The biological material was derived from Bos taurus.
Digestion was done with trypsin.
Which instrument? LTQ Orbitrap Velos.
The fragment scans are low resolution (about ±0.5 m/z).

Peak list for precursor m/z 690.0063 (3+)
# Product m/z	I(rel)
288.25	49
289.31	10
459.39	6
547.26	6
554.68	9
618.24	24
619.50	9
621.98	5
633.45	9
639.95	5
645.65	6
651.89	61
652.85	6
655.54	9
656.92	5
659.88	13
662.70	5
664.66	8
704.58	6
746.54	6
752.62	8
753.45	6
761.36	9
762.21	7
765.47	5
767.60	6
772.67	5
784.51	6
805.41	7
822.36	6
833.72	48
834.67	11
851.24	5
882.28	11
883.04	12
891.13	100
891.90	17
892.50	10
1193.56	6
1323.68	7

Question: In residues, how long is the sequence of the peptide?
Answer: The peptide is 19 residues long.

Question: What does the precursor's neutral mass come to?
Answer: Neutral mass: 2066.997 Da; formula: (m/z − 1.00728) × 3.

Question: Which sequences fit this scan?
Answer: DGPVRPQNAEEEKAGSDLR
Est. probability: 0.99
Alternative assignments: none in contention

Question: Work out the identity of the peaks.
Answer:
mz,ion
288.25,y2
459.39,b9-H2O 2+
547.26,y5
618.24,y6
651.89,y18 3+
659.88,y12 2+
746.54,y7
752.62,b14-H2O 2+
761.36,b14 2+
772.67,y14 2+
833.72,b16 2+
882.28,b17-H2O 2+ or b17-NH3 2+
891.13,b17 2+
1193.56,b11

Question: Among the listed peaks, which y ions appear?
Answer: y2, y5, y6, y7, y12, y14 and y18.

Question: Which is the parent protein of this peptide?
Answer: Zinc transporter SLC39A7 (SLC39A7, A0AAA9S3X9), residues 327 to 345 (other genes whose proteins hold it: 1).

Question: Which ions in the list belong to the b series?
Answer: b11, b14, b16 and b17.

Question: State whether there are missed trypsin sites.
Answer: Number missed: 1, directly after K13.